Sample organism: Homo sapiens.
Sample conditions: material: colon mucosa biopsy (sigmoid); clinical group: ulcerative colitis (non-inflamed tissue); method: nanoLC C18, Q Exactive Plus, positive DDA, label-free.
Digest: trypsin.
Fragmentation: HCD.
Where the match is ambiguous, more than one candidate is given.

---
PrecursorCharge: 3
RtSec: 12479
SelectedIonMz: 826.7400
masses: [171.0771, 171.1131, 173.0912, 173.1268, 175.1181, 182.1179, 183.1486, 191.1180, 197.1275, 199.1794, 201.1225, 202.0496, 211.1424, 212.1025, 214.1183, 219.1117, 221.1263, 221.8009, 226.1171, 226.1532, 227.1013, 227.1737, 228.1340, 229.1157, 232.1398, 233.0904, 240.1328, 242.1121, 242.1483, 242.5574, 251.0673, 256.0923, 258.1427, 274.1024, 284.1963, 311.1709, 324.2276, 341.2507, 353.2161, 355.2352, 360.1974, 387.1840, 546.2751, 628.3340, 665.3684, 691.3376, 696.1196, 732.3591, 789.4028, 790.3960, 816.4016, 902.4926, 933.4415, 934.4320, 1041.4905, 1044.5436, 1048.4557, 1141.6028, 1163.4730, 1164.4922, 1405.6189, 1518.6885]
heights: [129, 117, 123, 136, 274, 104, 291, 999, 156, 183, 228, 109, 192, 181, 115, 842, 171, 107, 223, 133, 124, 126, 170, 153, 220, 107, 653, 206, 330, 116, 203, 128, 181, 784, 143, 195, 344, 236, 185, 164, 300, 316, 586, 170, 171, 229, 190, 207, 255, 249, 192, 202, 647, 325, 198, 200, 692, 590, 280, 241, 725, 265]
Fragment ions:
  191.12 a2
  219.11 b2
  274.10 internal TGD
  1405.62 y11
  1048.46 y8
  546.28 y4
  387.18 internal TGDI
  360.20 y3
  1163.47 y9
  175.12 y1
  1518.69 y12
  232.14 y2
  732.36 y5
  355.24 internal IIQ
  256.09 internal TGD-H2O
Sequence: FATGDIIQIINKDDSNWWQGR at M+1, 55% / FATGDIIQ[Deamidated]IINKDDSNWWQGR, 35%
Protein: 55 kDa erythrocyte membrane protein (MPP1, Q00013)
Taxon: Homo sapiens